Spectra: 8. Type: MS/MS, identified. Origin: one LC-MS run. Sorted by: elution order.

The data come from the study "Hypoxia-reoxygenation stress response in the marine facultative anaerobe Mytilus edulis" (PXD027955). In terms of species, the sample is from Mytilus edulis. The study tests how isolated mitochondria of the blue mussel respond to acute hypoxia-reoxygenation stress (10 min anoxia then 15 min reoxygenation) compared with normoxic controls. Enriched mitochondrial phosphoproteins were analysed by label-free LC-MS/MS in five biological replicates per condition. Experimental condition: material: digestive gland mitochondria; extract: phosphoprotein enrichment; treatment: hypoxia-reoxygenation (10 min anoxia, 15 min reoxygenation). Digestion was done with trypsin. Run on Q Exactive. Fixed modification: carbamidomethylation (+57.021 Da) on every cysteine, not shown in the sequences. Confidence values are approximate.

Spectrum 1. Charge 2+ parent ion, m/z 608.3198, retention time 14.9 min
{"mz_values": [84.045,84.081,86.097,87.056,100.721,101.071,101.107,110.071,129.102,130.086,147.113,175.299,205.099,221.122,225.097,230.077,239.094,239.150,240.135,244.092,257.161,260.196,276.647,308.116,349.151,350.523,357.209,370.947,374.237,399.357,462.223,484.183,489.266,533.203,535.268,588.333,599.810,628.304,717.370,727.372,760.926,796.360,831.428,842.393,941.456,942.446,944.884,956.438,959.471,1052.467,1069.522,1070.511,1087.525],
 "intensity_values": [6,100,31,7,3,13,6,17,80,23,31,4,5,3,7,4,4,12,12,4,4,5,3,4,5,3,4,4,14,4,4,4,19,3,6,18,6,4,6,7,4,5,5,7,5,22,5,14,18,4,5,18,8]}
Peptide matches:
1. KQQNEVDNLK - 0.99
PTMs: none | Precursor mass error: -0.4 ppm | Protein's organism: Mytilus edulis | Precursor neutral mass: 1214.625 Da
What each peak is: 84.081 Imm-K-NH3, 129.102 y1-H2O, 86.097 Imm-L/I, 147.113 y1, 130.086 y1-NH3, 942.446 y8-NH3, 489.266 y4, 1070.511 y9-NH3, 959.471 y8, 588.333 y5, 374.237 y3, 956.438 b8, 101.071 Imm-Q, 239.150 b2-H2O, 240.135 b2-NH3, 1087.525 y9, 727.372 b6, 842.393 b7, 87.056 Imm-N, 535.268 b9++, 717.370 y6, 84.045 Imm-E-H2O, 599.810 parent-NH3++, 101.107 a1, 260.196 y2, 1069.522 b9, 941.456 y8-H2O, 831.428 y7, 244.092 internal NE, 357.209 y3-NH3, 628.304 b5, 230.077 internal DN, 257.161 b2

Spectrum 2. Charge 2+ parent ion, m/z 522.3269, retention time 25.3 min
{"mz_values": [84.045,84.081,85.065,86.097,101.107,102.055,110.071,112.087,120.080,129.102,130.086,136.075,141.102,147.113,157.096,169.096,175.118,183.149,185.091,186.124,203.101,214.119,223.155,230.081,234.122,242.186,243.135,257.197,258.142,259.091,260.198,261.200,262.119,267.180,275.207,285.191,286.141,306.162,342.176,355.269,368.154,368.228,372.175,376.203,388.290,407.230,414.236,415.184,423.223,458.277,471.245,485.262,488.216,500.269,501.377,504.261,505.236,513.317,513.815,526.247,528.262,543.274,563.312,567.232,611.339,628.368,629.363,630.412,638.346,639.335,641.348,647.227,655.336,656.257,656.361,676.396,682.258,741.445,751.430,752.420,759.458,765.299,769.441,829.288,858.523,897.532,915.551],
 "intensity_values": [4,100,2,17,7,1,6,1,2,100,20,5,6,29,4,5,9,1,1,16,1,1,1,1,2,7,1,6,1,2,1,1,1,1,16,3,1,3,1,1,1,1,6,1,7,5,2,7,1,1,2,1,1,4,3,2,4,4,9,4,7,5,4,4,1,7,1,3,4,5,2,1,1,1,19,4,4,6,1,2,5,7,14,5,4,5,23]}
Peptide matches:
1. KGVEEIIKK - 0.99
PTMs: none | Precursor mass error: +0.6 ppm | Precursor neutral mass: 1042.639 Da
What each peak is: 129.102 y1-H2O, 84.081 Imm-K-NH3, 147.113 y1, 915.551 y8, 130.086 y1-NH3, 656.361 b6, 86.097 Imm-L/I, 275.207 y2, 186.124 b2, 769.441 b7, 513.815 parent-NH3++, 415.184 internal GVEE, 101.107 a1, 242.186 internal IK, 388.290 y3, 628.368 a6, 257.197 a3, 741.445 y6-H2O, 372.175 internal EEI, 897.532 b8, 169.096 b2-NH3, 543.274 b5, 759.458 y6, 639.335 b6-NH3, 157.096 internal GV, 84.045 Imm-E-H2O, 526.247 b5-NH3, 513.317 parent-H2O++, 858.523 y7, 638.346 b6-H2O, 630.412 y5, 285.191 b3, 501.377 y4, 259.091 internal EE, 752.420 b7-NH3, 471.245 internal VEEI, 414.236 b4, 102.055 Imm-E, 458.277 y8++, 751.430 b7-H2O, 267.180 b3-H2O, 485.262 internal EEII, 286.141 internal GVE, 243.135 internal EI, 355.269 internal IIK

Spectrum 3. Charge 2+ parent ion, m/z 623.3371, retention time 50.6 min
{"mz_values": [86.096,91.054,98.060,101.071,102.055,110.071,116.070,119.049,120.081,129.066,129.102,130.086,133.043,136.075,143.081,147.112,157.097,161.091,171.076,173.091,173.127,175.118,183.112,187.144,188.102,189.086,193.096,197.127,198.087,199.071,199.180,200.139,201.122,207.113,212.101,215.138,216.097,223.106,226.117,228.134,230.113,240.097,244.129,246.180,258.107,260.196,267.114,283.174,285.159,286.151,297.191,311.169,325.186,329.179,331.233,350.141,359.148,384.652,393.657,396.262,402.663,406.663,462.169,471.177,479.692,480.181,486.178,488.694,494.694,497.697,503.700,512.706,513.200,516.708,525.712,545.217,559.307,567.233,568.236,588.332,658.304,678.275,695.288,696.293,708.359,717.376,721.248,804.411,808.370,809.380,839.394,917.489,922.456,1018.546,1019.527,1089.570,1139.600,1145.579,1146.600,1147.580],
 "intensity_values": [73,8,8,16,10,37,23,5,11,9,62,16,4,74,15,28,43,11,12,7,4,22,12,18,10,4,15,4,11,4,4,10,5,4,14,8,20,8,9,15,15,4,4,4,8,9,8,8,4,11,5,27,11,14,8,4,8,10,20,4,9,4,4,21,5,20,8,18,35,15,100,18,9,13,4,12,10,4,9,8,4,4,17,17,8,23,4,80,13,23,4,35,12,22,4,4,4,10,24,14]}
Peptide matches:
1. VGATISEEQALK - 0.99
PTMs: none | Precursor mass error: -1.3 ppm | Protein's organism: Mytilus edulis | Precursor neutral mass: 1244.660 Da
What each peak is: 804.411 y7, 86.096 Imm-L/I, 129.102 a2, 157.097 b2, 917.489 y8, 147.112 y1, 311.169 b4-H2O, 1146.600 y11, 717.376 y6, 1018.546 y9, 130.086 y1-NH3, 101.071 Imm-Q, 228.134 b3, 230.113 internal GAT, 212.101 internal GAT-H2O, 329.179 b4, 200.139 a3, 102.055 Imm-E, 260.196 y2, 331.233 y3, 588.332 y5, 1089.570 y10

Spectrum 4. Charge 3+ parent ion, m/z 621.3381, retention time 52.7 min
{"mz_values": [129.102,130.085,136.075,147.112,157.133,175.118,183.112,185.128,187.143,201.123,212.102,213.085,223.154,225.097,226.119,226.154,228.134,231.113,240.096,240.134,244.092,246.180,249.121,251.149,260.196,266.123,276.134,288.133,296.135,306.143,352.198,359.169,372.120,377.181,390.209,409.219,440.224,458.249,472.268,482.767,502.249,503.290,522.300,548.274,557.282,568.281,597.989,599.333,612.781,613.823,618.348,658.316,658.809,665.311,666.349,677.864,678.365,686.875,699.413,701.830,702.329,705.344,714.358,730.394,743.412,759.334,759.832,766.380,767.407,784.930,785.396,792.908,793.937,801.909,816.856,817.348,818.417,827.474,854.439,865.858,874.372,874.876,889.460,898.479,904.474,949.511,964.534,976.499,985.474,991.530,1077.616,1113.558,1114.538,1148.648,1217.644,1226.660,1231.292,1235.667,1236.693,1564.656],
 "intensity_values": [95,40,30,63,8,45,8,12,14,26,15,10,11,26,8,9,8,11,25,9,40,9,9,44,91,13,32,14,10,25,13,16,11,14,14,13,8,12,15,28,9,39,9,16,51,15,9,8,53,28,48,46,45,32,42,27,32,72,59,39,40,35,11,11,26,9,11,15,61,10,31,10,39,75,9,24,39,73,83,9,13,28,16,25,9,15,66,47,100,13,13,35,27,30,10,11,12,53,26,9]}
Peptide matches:
1. AGFTLHSAIHQARPDIK - 0.99
PTMs: none | Precursor mass error: -1.8 ppm | Protein's organism: Mytilus edulis | Precursor neutral mass: 1860.992 Da
What each peak is: 129.102 y1-H2O, 260.196 y2, 801.909 b15++, 827.474 y7, 686.875 y12++, 964.534 y8, 147.112 y1, 699.413 y6, 1235.667 y11, 618.348 y11++, 130.085 y1-NH3, 793.937 y14++, 678.365 y12-NH3++, 276.134 b3, 785.396 b8, 1148.648 y10, 482.767 y8++, 677.864 y12-H2O++, 743.412 y13++, 306.143 internal GFT, 898.479 b9, 359.169 b4-H2O, 472.268 y4, 288.133 internal GFT-H2O, 377.181 b4, 352.198 internal TLH, 1077.616 y9, 409.219 internal LHSA, 714.358 b7, 296.135 internal HSA, 784.930 y14-H2O++, 792.908 b15-H2O++, 440.224 internal ARPD

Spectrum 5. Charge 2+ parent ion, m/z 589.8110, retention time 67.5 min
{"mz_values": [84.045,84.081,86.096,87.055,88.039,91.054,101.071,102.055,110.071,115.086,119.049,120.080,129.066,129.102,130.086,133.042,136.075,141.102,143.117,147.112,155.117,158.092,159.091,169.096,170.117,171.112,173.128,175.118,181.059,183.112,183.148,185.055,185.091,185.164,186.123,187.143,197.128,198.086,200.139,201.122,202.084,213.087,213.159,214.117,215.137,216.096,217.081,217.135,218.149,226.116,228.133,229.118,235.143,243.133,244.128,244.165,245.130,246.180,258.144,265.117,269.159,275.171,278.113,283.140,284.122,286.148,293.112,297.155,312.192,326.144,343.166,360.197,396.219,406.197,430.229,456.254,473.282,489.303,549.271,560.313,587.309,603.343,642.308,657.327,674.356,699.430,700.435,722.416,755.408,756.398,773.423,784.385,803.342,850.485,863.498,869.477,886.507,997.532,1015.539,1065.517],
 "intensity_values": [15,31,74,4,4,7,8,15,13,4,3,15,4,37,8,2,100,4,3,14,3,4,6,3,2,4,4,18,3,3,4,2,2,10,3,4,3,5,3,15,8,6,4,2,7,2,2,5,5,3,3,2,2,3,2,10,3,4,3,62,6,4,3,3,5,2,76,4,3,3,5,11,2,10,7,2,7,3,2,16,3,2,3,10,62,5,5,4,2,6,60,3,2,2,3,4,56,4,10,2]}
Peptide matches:
1. YEIVNSLGQR - 0.99
PTMs: none | Precursor mass error: -1.4 ppm | Protein's organism: Mytilus edulis | Precursor neutral mass: 1177.607 Da
What each peak is: 136.075 Imm-Y, 293.112 b2, 86.096 Imm-L/I, 265.117 a2, 674.356 y6, 773.423 y7, 886.507 y8, 175.118 y1, 560.313 y5, 102.055 Imm-E, 201.122 internal SL, 84.045 Imm-E-H2O, 360.197 y3, 185.164 internal IV-CO, 406.197 b3, 657.327 y6-NH3, 101.071 Imm-Q, 473.282 y4, 215.137 internal EI-CO, 756.398 y7-NH3, 171.112 internal LG, 173.128 internal SL-CO, 213.159 internal IV, 87.055 Imm-N, 158.092 y1-NH3, 997.532 y9-H2O, 869.477 y8-NH3, 258.144 internal SLG, 243.133 internal EI, 186.123 internal VN-CO, 143.117 internal LG-CO, 183.112 internal SL-H2O, 286.148 y2-NH3, 755.408 y7-H2O, 214.117 internal VN, 456.254 y4-NH3

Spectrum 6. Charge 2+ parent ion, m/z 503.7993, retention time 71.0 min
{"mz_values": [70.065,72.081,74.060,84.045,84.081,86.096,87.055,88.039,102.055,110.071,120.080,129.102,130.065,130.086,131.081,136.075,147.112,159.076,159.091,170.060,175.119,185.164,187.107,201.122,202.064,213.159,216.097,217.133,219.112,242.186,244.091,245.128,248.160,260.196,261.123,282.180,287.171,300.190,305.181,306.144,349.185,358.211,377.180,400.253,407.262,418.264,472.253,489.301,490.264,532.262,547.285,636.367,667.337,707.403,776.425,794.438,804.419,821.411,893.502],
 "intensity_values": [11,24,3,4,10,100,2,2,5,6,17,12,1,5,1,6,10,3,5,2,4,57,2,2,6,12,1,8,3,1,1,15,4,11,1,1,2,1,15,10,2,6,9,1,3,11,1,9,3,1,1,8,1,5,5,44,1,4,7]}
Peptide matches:
1. IVSAFALGTK - 0.99
PTMs: none | Precursor mass error: -1.8 ppm | Precursor neutral mass: 1005.584 Da
What each peak is: 86.096 Imm-L/I, 185.164 a2, 794.438 y8, 72.081 Imm-V, 120.080 Imm-F, 305.181 y3, 129.102 y1-H2O, 213.159 b2, 418.264 y4, 147.112 y1, 306.144 internal SAF, 84.081 Imm-K-NH3, 377.180 internal SAFA, 489.301 y5, 636.367 y6, 893.502 y9, 130.086 y1-NH3, 776.425 y8-H2O, 707.403 y7, 248.160 y2, 219.112 internal AF, 74.060 Imm-T, 159.076 internal SA, 187.107 internal VS, 287.171 y3-H2O, 282.180 b3-H2O, 131.081 internal SA-CO, 300.190 b3, 400.253 y4-H2O

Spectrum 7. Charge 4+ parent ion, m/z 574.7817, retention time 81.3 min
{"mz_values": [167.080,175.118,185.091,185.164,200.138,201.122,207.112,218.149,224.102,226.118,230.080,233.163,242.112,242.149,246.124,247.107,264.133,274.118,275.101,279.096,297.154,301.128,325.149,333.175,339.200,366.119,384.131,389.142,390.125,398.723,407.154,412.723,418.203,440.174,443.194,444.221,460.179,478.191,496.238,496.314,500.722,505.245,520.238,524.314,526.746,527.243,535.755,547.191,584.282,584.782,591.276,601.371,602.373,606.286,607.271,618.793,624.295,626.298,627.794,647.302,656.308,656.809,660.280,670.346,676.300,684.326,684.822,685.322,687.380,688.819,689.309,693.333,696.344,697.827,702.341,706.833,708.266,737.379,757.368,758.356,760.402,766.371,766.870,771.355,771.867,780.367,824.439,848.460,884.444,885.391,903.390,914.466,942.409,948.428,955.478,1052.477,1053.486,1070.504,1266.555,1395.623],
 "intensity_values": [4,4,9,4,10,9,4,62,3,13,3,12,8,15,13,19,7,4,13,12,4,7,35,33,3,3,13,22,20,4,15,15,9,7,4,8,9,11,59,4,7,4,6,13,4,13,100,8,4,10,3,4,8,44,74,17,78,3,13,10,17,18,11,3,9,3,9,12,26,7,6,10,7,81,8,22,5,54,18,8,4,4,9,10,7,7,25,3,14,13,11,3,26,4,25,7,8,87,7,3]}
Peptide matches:
1. KGPQLYHMDPSGTFIQYDAK - 0.99
PTMs: none | Precursor mass error: -0.7 ppm | Protein's organism: Mytilus edulis | Precursor neutral mass: 2295.098 Da
What each peak is: 535.755 b9++, 1070.504 b9, 697.827 b13-H2O++, 624.295 y5, 607.271 y5-NH3, 218.149 y2, 496.238 y4, 737.379 y6, 606.286 y5-H2O, 333.175 y3, 687.380 b6, 824.439 b7, 955.478 b8, 706.833 b13++, 656.809 b12++ iso1, 656.308 b12++, 618.793 b11-H2O++, 242.149 internal QL, 412.723 b7++, 407.154 internal QYD, 884.444 y7, 627.794 b11++, 527.243 b9-NH3++, 384.131 internal HMD, 226.118 internal PQ, 524.314 b5, 279.096 internal YD, 478.191 internal QYDA, 200.138 y2-H2O, 647.302 b12-H2O++, 771.355 b14-H2O++, 185.091 internal PS, 201.122 y2-NH3, 242.112 internal PSG, 1053.486 b9-NH3, 547.191 internal YHMD, 780.367 b14++, 301.128 internal YH, 520.238 internal IQYD, 584.282 b10++, 526.746 b9-H2O++, 167.080 internal PS-H2O, 339.200 internal PQL, 1395.623 b13-NH3, 224.102 internal PSG-H2O

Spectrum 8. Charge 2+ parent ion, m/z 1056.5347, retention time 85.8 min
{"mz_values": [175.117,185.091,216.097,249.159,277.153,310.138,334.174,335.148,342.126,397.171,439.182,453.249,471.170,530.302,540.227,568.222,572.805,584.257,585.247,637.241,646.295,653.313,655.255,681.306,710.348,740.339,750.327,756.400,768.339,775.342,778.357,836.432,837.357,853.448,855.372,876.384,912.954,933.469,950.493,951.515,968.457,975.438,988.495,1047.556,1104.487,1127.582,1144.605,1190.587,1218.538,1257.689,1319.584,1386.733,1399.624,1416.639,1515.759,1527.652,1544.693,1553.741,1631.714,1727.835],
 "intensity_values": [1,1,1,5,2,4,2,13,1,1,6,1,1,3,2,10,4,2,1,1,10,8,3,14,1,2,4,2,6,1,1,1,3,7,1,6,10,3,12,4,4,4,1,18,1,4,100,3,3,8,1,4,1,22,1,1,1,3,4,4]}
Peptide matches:
1. TVSPPDEELPPPPPELQNR - 0.99
PTMs: none | Precursor mass error: +0.6 ppm | Protein's organism: Mytilus edulis | Precursor neutral mass: 2111.055 Da
What each peak is: 1144.605 y10, 1047.556 y9, 681.306 internal PPDEEL, 950.493 y8, 568.222 internal PPDEE, 912.954 y16++, 1257.689 y11, 853.448 y7, 439.182 internal PPDE, 968.457 b9, 1127.582 y10-NH3, 1727.835 y15, 572.805 y10++, 1386.733 y12, 310.138 internal PPD, 933.469 y8-NH3, 530.302 y4, 837.357 b8-H2O, 584.257 internal PDEEL, 756.400 y6, 471.170 internal PDEE, 342.126 internal PDE, 855.372 b8, 185.091 internal SP, 1515.759 y13, 397.171 internal SPPD, 836.432 y7-NH3, 175.117 y1
Likely co-fragmented peptide: YIGFSQPTNEVTEPVDCR (2+), giving 277.153 b2, 334.174 b3, 335.148 y2, 646.295 y5, 775.342 y6, 876.384 y7, 1104.487 y9, 1218.538 y10, 1319.584 y11, 1416.639 y12, 1544.693 y13